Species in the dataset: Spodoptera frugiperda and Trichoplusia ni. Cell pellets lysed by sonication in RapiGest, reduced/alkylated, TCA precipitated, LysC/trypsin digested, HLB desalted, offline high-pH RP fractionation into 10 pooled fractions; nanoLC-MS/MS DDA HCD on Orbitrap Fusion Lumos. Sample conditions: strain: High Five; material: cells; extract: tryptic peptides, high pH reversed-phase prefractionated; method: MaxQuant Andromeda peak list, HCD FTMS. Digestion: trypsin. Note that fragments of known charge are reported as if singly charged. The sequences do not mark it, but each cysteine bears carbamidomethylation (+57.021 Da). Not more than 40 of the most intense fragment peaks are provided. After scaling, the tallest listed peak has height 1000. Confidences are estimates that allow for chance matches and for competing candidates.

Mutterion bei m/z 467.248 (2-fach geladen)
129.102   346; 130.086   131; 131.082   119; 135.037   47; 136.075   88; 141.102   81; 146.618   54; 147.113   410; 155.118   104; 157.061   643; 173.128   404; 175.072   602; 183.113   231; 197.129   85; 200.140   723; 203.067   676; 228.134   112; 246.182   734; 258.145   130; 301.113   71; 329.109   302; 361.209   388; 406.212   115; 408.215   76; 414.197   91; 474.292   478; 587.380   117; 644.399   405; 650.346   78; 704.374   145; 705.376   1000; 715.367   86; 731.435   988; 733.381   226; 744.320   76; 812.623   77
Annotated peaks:
| m/z | ion |
|---|---|
| 147.113 | y1+ +K |
| 246.182 | y2+ +V |
| 361.209 | y3+ +D |
| 474.292 | y4+ +I |
| 587.380 | y5+ +I |
| 644.399 | y6+ +G |
| 731.435 | y7+ +S |
| 203.067 | b2+ +SD |
| 129.102 | y1-H2O+ |
| 130.086 | y1-NH3+ |
| 329.109 | b4-H2O+ |
| 175.072 | a2+ |
| 258.145 | int(SGI) |
Proposed sequence: SDSGIIDVK
Chance of being right: 99%
Could also be: none
Modifications: none
Elemental formula: C39H68N10O16
Calculated monoisotopic mass: 932.4815 Da
Backbone bonds with an ion: 7 of 8
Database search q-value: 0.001
Neutral mass: 932.481 Da
Stretches of unproven order: S1-D2